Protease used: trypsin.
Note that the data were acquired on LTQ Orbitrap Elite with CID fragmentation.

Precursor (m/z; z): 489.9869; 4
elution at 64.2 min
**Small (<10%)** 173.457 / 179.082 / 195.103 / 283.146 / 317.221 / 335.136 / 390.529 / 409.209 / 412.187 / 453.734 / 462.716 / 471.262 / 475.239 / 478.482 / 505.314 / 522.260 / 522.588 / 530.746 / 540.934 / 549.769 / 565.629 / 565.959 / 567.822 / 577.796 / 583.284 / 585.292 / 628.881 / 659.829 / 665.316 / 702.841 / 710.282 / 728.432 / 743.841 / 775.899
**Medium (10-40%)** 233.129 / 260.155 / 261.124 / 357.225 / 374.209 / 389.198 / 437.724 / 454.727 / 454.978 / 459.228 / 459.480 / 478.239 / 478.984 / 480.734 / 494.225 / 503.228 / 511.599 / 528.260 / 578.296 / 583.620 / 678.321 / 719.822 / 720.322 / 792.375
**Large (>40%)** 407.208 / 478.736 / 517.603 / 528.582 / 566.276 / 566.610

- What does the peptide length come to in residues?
  Its length is 17 residues.

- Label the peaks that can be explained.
  y4++: 260.155
y6++: 389.198
y7++: 437.724
y9++: 549.769
y10++: 585.292
y10+++: 390.529
y12++: 678.321
y13++: 743.841
y14++: 792.375
y14+++: 528.582
y15+++: 566.276
b2: 261.124
b3: 374.209
b4: 471.262
b13++: 719.822
a2: 233.129
y15+++ isotope: 566.610
b13++ isotope: 720.322

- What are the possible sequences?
  PYLPMGEASHPEESRTR
Estimated confidence: almost certain, 99%
Not ruled out: -

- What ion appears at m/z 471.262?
  Peak at m/z 471.262, assigned b4: the first 4 residues (PYLP), charge 1+.